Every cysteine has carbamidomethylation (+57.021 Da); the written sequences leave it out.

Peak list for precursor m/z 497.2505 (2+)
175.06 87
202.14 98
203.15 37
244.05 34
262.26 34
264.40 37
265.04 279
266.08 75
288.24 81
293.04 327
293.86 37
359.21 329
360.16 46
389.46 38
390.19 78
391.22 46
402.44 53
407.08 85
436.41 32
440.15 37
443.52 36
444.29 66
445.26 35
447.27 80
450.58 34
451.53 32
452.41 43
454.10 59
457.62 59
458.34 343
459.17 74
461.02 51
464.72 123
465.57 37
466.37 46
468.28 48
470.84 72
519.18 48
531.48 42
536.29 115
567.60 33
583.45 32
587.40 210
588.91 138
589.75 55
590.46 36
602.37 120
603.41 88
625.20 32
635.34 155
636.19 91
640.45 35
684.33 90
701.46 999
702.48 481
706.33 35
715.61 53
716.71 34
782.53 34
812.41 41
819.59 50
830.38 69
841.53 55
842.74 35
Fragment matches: 175.06 [y1 +R] | 288.24 [y2 +L] | 701.46 [y6] | 830.38 [y7 +E] | 293.04 [b2 +YE] | 706.33 [b6] | 684.33 [y6-NH3] | 812.41 [y7-H2O] | 265.04 [a2] | 702.48 [y6 M+1]
Interpretation: YEK[Acetyl]GADLR (0.95)
Molecular formula: C43H68N12O15
Calculated mass: 992.4927 Da
Precursor mass error: -6.3 ppm
Explained intensity: 39%
Order not fixed by the main ion series: K3-D6

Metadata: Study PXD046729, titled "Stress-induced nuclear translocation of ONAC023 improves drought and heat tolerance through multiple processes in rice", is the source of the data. Species: Oryza sativa. Experimental condition: strain: Zhonghua 11 (japonica); material: seedlings; extract: anti-FLAG immunoprecipitation, in-gel trypsin digest. Run on LTQ Orbitrap Velos. The fragment scans are low resolution (about ±0.5 m/z).